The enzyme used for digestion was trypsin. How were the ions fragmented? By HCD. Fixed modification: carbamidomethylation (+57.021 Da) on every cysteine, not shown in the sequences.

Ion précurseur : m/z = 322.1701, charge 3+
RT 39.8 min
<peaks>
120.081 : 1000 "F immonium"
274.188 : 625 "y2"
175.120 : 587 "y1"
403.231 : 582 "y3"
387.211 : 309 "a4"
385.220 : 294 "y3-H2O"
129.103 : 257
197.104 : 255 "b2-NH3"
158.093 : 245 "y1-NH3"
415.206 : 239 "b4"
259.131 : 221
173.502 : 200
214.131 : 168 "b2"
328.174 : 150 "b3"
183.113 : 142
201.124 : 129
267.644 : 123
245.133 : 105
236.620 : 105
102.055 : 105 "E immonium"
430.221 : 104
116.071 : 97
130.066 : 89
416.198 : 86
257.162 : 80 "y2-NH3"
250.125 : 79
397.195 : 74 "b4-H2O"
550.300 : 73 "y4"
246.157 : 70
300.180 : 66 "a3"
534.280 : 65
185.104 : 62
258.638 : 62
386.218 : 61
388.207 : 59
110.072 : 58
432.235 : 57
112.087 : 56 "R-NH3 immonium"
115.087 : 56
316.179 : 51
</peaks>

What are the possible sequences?
GRNSFEVR, confident, 99%